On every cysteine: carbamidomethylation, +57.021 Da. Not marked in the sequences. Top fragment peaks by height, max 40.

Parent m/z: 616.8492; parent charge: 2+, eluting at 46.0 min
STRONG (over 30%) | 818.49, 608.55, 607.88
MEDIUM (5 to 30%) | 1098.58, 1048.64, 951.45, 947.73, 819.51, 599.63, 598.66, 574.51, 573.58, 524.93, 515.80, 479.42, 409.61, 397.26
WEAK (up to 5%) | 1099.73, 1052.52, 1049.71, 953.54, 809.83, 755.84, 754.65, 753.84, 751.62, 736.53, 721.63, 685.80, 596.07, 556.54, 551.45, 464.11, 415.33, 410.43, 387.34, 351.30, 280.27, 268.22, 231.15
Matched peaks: 607.88 -> prec-H2O(2+) | 818.49 -> y7 | 409.61 -> y7(2+) | 397.26 -> b4-H2O | 1048.64 -> y9 | 819.51 -> y7 isotope | 479.42 -> y4 | 524.93 -> y9(2+) | 947.73 -> y8 | 415.33 -> b4 | 1052.52 -> b10 | 280.27 -> y2 | 387.34 -> a4 | 736.53 -> b7-H2O | 953.54 -> b9 | 1049.71 -> y9 isotope | 351.30 -> y3 | 721.63 -> y6 | 268.22 -> b3-H2O
First choice: LATEPLEQAVR[Label:13C(6)] - very high
Formula: C47[13C]6H91N15O18; Theoretical neutral mass: 1231.6868 Da; Error: -2.4 ppm; Matched intensity: 71%; Bonds covered: 8 of 10; Protein: Cysteine--tRNA ligase, cytoplasmic (Cars1, Q9ER72); Taxon: Mus musculus; Order taken from the database: L1-A2, L6-E7

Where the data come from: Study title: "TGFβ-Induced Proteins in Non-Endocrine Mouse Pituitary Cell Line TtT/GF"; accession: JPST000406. The sample was prepared from Mus musculus. Experimental condition: strain: TtT/GF; material: cultured cells; silac mix: vehicle (light) and TGFβ (heavy); fraction: fraction 5. enzyme=trypsin. Tandem mass spectra were obtained on LTQ Orbitrap. Low-resolution MS/MS; allow 0.5 m/z on fragment masses.